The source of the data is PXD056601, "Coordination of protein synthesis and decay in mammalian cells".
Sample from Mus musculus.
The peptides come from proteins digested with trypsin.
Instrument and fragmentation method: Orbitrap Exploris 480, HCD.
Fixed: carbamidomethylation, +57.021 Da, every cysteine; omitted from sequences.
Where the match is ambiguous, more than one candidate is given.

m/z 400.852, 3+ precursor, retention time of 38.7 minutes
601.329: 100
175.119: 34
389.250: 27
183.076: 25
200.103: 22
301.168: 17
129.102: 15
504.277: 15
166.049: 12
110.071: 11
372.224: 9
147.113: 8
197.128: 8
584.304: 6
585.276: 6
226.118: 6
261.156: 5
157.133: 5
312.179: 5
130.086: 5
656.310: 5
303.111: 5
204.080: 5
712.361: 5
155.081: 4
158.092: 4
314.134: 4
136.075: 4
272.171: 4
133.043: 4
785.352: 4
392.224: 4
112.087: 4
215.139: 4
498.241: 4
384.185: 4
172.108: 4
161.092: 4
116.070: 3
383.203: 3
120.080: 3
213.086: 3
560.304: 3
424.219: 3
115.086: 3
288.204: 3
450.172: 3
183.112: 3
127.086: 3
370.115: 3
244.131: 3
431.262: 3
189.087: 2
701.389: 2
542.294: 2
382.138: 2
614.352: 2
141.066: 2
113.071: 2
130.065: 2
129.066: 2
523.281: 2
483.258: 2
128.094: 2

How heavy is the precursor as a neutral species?
It is 1199.534 Da, since (m/z − 1.00728) × 3 gives that value.

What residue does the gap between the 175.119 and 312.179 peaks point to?
That is a gap of 137.060, so it matches histidine (H) (residue mass 137.059).

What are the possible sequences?
CAALEASGEHR (prob. 99%)

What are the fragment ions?
110.07 (immonium H) | 112.09 (immonium R-NH3) | 133.04 (a1+) | 158.09 (y1-NH3+) | 175.12 (y1+) | 204.08 (a2+) | 303.11 (b3+) | 312.18 (y2+) | 498.24 (y4+) | 585.28 (y5+) | 656.31 (y6+) | 785.35 (y7+)

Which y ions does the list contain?
y1, y2, y4, y5, y6 and y7.

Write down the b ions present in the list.
b3.

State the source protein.
Endosialin (Cd248, Q91V98), residues 131 to 141.